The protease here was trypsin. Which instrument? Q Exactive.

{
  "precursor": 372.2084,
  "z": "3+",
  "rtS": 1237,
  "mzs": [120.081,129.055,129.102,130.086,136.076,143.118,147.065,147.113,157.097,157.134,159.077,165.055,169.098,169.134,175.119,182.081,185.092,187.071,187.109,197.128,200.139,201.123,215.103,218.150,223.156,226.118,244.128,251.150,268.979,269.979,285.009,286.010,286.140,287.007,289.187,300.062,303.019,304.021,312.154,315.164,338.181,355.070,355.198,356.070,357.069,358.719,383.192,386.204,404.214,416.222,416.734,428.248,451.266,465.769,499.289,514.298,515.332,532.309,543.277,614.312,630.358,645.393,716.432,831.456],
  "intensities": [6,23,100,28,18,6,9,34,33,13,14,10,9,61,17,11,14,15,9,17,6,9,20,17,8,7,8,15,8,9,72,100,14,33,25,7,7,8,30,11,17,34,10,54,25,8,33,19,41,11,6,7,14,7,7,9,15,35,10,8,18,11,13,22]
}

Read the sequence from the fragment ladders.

Precursor m/z 372.2084 at 3+ works out to 1113.603 Da neutral mass.

y ladder (C-terminus first), start = water + proton (19.018):
y1 147.113: +128.095 = K
y2 218.150: +71.037 = A
y3 289.187: +71.037 = A
y4 404.214: +115.027 = D
y5 532.309: +128.095 = K
y6 645.393: +113.084 = L/I
y7 716.432: +71.039 = A
y8 831.456: +115.024 = D
Subtract the last y ion from the whole peptide (MH+): 283.15 = a gap of unknown composition

Sequence with mass gaps: [283.15 Da]DALKDAAK. L = Leu or Ile.

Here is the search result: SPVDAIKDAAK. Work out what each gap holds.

- SPV: calculated 283.153, observed 283.15
Calculated mass 1113.603 Da; observed 1113.603 Da.

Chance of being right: 99%
Labelled peaks: 129.10: y1-18; 404.21: y4; 532.31: y5; 147.11: y1; 383.19: internal-PVDA; 157.10: a2; 312.15: internal-PVD; 130.09: y1-17; 289.19: y3; 831.46: y8; 386.20: y4-18; 218.15: y2; 286.14: internal-VDA; 185.09: b2; 716.43: y7; 315.16: internal-KDA; 645.39: y6; 201.12: y2-17; 514.30: y10^2; 358.72: y7^2; 465.77: y9^2; 428.25: internal-DAIK; 200.14: y2-18